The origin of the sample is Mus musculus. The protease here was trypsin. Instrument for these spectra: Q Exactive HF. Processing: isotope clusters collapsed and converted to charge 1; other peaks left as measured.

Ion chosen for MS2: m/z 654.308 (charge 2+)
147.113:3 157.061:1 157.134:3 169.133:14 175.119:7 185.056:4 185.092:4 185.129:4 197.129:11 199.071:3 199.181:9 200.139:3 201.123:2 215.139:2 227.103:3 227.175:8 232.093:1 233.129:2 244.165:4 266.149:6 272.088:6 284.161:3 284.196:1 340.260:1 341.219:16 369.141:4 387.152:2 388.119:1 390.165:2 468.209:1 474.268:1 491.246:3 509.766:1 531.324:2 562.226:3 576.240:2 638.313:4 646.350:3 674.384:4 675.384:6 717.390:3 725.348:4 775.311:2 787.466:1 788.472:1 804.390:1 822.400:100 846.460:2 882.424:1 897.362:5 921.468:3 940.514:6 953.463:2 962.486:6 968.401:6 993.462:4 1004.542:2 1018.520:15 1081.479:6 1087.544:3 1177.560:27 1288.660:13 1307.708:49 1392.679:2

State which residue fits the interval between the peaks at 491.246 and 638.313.
It works out to 147.067, which fits phenylalanine (F) (residue mass 147.068).

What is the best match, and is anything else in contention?
DSSPVPSFGEGTK
Probability correct: 0.99

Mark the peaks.
147.113 = y1+ | 185.056 = b2-H2O+ | 266.149 = internal SPV-H2O | 272.088 = b3-H2O+ | 284.161 = internal SPV | 369.141 = b4-H2O+ | 387.152 = b4+ | 468.209 = b5-H2O+ | 491.246 = y5+ | 509.766 = y10++ | 638.313 = y6+ | 725.348 = y7+ | 804.390 = y8-H2O+ | 822.400 = y8+ | 921.468 = y9+ | 1018.520 = y10+ | 1087.544 = y11-H2O+

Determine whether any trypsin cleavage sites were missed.
Zero.

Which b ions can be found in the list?
b4.

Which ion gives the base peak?
The peak at m/z 822.400 is the ion y8+, which here means the last 8 residues (PSFGEGTK), charge 1+.